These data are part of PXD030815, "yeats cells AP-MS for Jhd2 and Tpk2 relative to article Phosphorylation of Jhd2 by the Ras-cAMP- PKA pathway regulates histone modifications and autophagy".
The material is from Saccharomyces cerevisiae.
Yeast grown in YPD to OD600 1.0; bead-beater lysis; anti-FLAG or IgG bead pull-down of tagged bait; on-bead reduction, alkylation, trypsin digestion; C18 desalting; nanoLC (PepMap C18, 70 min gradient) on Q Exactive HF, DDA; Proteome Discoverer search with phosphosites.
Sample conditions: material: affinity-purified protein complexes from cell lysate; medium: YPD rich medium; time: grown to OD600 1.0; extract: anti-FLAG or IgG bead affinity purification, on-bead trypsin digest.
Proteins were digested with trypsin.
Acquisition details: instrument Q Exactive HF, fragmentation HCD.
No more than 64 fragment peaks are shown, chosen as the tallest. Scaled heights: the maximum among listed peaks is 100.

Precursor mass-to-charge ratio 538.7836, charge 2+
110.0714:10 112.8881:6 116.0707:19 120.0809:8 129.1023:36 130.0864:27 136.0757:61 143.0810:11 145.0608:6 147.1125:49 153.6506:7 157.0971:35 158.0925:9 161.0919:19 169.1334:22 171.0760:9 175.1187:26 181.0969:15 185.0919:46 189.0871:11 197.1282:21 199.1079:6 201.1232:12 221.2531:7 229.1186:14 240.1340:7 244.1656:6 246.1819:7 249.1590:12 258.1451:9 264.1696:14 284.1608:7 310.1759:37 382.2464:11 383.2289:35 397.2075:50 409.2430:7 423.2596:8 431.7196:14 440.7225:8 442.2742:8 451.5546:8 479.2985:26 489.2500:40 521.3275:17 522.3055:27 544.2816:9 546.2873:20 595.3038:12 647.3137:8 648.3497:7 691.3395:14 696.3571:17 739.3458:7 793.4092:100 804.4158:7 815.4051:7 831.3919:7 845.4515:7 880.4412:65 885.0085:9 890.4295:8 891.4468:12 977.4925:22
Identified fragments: y1 = 147.1125, y2 = 246.1819, y3 = 409.2430, y5 = 595.3038, y6 = 696.3571, y7 = 793.4092, y7^2+ = 397.2075, y8 = 880.4412, y8^2+ = 440.7225, y9 = 977.4925, y9^2+ = 489.2500, b2 = 197.1282, b3 = 284.1608, b8 = 831.3919, y1-18 = 129.1023, y1-17 = 130.0864, y8-18^2+ = 431.7196, a2 = 169.1334, internal PS-28 = 157.0971, internal PT-18 = 181.0969, internal PS = 185.0919, internal PT = 199.1079, immonium Y = 136.0757
Match: VPSPTGEYVK [0.99]
PTMs: none; Elemental formula: C49H77N11O16; Precursor error: -2.2 ppm; Explained intensity: 57%; Bond coverage: 8 of 9; Species: Saccharomyces cerevisiae; Measured neutral mass: 1075.553 Da; Stretches of unproven order: G6-E7